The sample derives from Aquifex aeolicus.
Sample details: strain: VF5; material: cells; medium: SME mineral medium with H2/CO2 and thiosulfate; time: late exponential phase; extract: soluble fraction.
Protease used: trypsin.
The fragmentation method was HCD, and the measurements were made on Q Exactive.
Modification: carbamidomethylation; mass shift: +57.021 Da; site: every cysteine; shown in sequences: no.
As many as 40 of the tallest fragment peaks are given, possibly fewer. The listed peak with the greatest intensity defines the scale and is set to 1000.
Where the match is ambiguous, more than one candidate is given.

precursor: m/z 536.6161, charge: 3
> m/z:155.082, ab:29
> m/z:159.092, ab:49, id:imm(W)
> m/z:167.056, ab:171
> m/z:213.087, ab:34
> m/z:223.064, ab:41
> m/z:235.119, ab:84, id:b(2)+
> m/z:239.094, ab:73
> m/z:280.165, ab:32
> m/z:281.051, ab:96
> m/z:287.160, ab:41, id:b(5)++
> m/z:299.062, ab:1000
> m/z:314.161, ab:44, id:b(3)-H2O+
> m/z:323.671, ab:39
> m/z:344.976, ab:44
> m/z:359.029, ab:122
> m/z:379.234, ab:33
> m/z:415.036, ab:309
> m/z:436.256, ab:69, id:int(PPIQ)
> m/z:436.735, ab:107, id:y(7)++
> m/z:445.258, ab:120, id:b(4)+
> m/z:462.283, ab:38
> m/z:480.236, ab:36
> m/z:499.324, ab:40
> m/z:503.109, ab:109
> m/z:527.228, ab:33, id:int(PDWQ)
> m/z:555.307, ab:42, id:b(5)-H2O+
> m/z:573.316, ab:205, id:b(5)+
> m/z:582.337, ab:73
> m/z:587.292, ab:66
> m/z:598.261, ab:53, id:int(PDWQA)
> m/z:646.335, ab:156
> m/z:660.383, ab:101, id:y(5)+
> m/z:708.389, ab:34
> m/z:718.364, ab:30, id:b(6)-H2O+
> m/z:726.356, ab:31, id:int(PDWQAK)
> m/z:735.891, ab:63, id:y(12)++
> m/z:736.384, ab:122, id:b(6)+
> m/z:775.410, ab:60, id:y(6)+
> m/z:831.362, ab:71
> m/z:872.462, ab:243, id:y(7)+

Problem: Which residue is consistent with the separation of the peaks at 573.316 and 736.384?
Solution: A gap of 163.068 fits tyrosine (Y), residue mass 163.063.

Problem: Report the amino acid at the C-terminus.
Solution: Lysine, written K.

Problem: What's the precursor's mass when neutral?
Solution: 1606.826 Da, calculated as (m/z − 1.00728) × 3.

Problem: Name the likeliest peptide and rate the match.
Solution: HPPIQYPDWQAKK [firm]

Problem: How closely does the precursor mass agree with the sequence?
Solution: With a calculated m/z of 536.6158, the error comes to +0.5 ppm.